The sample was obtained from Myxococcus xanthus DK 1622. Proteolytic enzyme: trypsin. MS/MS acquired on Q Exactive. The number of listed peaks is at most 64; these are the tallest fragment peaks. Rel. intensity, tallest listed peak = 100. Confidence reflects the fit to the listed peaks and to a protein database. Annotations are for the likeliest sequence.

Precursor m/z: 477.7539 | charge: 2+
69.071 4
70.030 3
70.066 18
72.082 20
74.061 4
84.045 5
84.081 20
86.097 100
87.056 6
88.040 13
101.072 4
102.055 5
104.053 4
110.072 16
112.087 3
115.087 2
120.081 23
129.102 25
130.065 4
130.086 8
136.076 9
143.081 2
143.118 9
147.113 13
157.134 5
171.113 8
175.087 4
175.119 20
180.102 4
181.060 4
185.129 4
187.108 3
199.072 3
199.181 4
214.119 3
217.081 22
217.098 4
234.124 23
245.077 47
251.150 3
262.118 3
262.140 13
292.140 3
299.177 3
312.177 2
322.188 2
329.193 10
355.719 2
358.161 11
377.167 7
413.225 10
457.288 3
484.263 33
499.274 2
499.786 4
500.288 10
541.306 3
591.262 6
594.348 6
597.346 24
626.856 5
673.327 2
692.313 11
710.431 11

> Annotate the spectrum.
175.119: y1 +R | 312.177: y2 +H | 413.225: y3 +T | 484.263: y4 +A | 597.346: y5 +L | 299.177: y5++ | 710.431: y6 +L | 355.719: y6++ | 245.077: b2 +DE | 358.161: b3 +L | 234.124: y4-NH3++ | 88.040: a1 | 217.081: a2 | 157.134: int. LA-CO | 185.129: int. LA | 74.061: imm. T | 84.045: imm. E-H2O | 86.097: imm. L/I | 102.055: imm. E | 110.072: imm. H | 112.087: imm. R-NH3

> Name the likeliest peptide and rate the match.
DELLATHR, probability 99%